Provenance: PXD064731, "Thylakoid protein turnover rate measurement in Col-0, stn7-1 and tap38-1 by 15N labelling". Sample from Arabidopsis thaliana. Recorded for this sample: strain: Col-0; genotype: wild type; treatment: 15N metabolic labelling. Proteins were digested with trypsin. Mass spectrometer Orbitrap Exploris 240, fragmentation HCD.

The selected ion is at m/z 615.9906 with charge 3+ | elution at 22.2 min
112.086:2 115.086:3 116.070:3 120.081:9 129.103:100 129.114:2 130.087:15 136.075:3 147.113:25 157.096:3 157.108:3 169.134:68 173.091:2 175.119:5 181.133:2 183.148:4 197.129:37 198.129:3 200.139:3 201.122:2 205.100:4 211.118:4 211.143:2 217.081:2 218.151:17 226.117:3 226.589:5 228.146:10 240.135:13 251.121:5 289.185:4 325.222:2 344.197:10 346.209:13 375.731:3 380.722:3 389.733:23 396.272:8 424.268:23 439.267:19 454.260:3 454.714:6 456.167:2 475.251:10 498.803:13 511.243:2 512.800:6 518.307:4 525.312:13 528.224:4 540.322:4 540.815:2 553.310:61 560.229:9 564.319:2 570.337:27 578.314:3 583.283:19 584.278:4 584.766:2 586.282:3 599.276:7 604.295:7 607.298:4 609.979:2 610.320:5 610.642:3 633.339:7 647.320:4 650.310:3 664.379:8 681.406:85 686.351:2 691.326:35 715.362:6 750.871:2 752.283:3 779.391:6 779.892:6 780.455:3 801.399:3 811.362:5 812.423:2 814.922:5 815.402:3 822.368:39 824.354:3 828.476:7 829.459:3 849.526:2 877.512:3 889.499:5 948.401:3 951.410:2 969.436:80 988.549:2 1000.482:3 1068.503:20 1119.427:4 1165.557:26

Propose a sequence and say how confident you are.
RAPVEKPVFMSEEGAAK, probability 0.99

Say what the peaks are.
112.086 Imm-R-NH3; 120.081 Imm-F; 129.103 y1-H2O; 129.114 a1; 130.087 y1-NH3; 147.113 y1; 169.134 int(PV-CO); 197.129 int(PV); 200.139 y2-H2O; 201.122 y2-NH3; 211.118 b2-NH3; 217.081 int(SE); 218.151 y2; 228.146 b2; 289.185 y3; 325.222 int(KPV); 344.197 int(PVF); 346.209 y4; 389.733 b7^2; 396.272 a4; 424.268 b4; 439.267 b8^2; 475.251 y5; 512.800 b9^2; 525.312 a5; 553.310 b5; 583.283 y11^2; 586.282 y6-H2O; 604.295 y6; 609.979 precursor-H2O^3; 610.320 precursor-NH3^3; 664.379 b6-NH3; 681.406 b6; 686.351 b12^2; 691.326 y7; 779.391 b14^2; 779.892 b14^2 isotope; 801.399 y15-NH3^2; 822.368 y8; 969.436 y9; 1068.503 y10; 1165.557 y11

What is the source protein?
Protein LPA2 (LPA2, F4KDA6), residues 89 to 105; it is shared, with other genes numbering 1.

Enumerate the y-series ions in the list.
y1, y2, y3, y4, y5, y6, y7, y8, y9, y10 and y11.

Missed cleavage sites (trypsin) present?
No cut occurred after R1, so the count is 1.

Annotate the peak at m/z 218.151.
m/z 218.151 corresponds to y2, i.e. the last 2 residues (AK), charge 1+.